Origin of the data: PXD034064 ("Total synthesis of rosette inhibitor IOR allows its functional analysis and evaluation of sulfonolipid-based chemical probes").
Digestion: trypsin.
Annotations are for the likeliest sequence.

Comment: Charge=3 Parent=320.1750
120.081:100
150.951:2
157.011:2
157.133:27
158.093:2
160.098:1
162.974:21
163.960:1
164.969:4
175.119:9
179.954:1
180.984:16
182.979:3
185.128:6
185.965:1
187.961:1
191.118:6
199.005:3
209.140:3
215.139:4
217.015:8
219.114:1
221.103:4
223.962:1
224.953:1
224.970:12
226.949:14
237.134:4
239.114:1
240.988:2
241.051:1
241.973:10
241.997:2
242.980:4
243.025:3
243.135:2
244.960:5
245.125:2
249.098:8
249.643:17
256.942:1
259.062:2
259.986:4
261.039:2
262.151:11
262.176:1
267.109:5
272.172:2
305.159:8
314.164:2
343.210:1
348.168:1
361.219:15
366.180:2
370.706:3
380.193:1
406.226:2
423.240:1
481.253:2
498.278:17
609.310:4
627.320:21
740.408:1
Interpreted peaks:
120.08 immonium F
157.13 int AI-CO
627.32 y5+
498.28 y4+
249.64 y4++
361.22 y3+
262.15 y2+
175.12 y1+
305.16 y5-H2O++
249.10 int EH-H2O
191.12 a2+
185.13 int AI
267.11 int EH
609.31 y5-H2O+
237.13 int HV
215.14 int IE-CO
370.71 y6++
209.14 int HV-CO
314.16 y5++
406.23 y7++
366.18 int EHV
245.13 y2-NH3+
243.14 int IE
158.09 y1-NH3+
481.25 y4-NH3+
343.21 y3-H2O+
348.17 int EHV-H2O
380.19 int IEH
219.11 b2+
239.11 int EH-CO
740.41 y6+
Match: FAIEHVSR
Match probability: 99%
Mods: none
Chemical formula: C43H67N13O12
Monoisotopic mass: 957.5032 Da
Bonds covered: 7 of 7
Protein match: Dynein heavy chain 2 (PTSG_03676, F2U697)
Position in protein: 2373-2380
Stretches of unproven order: none